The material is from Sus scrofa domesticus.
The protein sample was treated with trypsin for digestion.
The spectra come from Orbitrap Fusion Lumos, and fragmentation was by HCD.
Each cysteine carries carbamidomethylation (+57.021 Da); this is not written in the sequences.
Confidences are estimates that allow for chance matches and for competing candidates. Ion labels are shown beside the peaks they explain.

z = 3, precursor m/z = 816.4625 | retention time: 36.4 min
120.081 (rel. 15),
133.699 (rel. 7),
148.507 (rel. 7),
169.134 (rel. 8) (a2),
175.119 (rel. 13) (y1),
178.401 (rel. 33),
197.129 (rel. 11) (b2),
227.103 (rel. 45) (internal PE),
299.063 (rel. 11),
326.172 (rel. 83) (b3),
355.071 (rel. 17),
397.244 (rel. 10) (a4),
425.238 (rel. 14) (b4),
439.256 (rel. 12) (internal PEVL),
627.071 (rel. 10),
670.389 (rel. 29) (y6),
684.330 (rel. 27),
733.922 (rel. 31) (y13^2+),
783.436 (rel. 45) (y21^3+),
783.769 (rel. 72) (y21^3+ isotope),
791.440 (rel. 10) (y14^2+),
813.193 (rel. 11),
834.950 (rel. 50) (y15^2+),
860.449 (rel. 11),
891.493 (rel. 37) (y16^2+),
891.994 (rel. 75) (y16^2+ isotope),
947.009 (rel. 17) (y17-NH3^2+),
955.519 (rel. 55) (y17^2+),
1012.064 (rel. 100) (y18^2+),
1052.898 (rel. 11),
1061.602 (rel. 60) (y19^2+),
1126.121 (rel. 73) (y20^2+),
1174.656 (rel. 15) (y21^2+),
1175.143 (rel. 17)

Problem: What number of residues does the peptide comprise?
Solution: It contains 22 residues.

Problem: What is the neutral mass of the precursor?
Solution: M = (m/z − 1.00728) × 3 = 2446.366 Da.

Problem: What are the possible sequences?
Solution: {"VPEVLQLSDALRDDILPELGVR": "99%"}